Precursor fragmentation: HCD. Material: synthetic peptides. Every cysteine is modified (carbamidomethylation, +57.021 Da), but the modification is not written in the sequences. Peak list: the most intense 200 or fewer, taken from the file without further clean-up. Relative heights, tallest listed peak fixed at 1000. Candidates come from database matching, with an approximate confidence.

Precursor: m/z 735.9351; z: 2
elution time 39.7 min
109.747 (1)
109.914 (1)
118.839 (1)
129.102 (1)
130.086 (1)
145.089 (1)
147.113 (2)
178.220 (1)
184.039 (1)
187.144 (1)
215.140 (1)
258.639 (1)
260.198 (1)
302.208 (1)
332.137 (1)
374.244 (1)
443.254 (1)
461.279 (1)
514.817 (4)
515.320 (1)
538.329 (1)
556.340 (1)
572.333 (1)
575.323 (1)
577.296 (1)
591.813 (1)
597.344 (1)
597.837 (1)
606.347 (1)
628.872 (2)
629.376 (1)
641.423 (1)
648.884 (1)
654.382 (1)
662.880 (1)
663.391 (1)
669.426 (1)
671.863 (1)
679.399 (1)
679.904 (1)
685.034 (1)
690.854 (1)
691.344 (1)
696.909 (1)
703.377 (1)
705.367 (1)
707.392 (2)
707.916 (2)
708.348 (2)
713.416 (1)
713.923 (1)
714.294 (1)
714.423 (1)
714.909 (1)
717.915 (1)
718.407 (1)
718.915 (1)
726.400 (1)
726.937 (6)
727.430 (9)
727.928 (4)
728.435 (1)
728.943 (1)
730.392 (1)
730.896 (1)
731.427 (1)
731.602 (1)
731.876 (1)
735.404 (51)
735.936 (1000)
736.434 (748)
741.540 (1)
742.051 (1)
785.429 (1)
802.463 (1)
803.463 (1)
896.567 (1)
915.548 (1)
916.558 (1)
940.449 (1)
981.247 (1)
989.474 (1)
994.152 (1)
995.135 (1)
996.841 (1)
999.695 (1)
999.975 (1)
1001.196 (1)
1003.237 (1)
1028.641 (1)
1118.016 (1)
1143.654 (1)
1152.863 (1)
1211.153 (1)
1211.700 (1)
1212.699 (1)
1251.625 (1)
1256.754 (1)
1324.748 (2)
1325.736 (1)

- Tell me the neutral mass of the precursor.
  (m/z − 1.00728) × 2 = 1469.856 Da.

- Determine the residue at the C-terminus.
  Lysine, written K.

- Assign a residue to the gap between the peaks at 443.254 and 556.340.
  A gap of 113.086 fits leucine or isoleucine (L/I), residue mass 113.084.

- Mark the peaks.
  727.430 is precursor-NH3^2 | 726.937 is precursor-H2O^2 | 727.928 is precursor-NH3^2 isotope | 514.817 is y(9)^2 | 1324.748 is b(12) | 628.872 is y(11)^2 | 147.113 is y(1) | 802.463 is y(7) | 662.880 is b(12)^2 | 515.320 is y(9)^2 isotope | 443.254 is b(4) | 606.347 is b(11)^2 | 129.102 is y(1)-H2O | 1211.700 is b(11) | 915.548 is y(8) | 260.198 is y(2) | 728.435 is precursor-NH3^2 2nd isotope | 713.416 is y(6)-H2O | 629.376 is y(11)^2 isotope | 1212.699 is b(11) isotope | 597.344 is b(11)-H2O^2 | 556.340 is b(5) | 679.399 is y(12)^2 | 1028.641 is y(9) | 896.567 is b(8) | 597.837 is b(11)-NH3^2 | 572.333 is y(10)^2 | 374.244 is y(3) | 654.382 is b(12)-NH3^2 | 679.904 is y(12)^2 isotope | 785.429 is y(7)-NH3 | 731.427 is y(6) | 728.943 is precursor-NH3^2 3rd isotope | 916.558 is y(8) isotope | 1256.754 is y(11) | 575.323 is y(5) | 669.426 is b(6) | 803.463 is y(7) isotope | 215.140 is b(2) | 130.086 is y(1)-NH3 | 538.329 is b(5)-H2O | 1143.654 is y(10) | 461.279 is y(4) | 187.144 is a(2)

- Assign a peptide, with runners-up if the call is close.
  #1 LTLDLIARNSNLK	0.99

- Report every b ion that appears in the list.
  b2, b4, b5, b6, b8, b11 and b12.

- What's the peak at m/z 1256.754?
  Peak at m/z 1256.754, assigned y(11): the last 11 residues (LDLIARNSNLK), charge 1+.